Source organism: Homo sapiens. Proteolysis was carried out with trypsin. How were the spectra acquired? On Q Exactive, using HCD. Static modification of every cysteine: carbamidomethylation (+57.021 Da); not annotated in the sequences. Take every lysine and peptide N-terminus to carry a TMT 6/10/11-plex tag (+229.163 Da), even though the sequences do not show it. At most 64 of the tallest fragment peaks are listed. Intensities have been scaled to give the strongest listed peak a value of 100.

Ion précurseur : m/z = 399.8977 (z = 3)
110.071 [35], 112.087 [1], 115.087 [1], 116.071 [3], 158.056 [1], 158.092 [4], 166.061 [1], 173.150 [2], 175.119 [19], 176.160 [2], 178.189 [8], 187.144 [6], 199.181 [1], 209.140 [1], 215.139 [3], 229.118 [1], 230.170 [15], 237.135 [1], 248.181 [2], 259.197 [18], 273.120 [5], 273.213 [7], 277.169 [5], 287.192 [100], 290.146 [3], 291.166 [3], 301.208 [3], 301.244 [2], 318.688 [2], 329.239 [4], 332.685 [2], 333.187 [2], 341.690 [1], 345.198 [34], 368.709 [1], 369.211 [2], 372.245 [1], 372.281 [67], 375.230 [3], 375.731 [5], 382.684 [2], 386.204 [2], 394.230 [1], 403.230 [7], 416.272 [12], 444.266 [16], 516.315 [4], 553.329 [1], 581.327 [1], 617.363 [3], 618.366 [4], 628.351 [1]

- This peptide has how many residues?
  A total of 8 residues.

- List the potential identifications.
  DVHTLLDR
Confidence: confident, 99%

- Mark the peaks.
    110.071 immonium H
  112.087 immonium R-NH3
  158.092 y1-NH3
  175.119 y1
  230.170 intact tag
  273.120 y2-NH3
  290.146 y2
  291.166 b3^2+
  332.685 b4-H2O^2+
  341.690 b4^2+
  345.198 b1
  368.709 y6-H2O^2+
  386.204 y3-NH3
  403.230 y3
  416.272 a2
  444.266 b2
  516.315 y4
  553.329 a3
  581.327 b3
  617.363 y5

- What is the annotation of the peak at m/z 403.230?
  At m/z 403.230 the ion is y3, which denotes the last 3 residues (LDR), charge 1+.

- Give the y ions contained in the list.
  y1, y2, y3, y4 and y5.

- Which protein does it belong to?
  Exosome complex component RRP41 (EXOSC4, Q9NPD3), residues 223 to 230.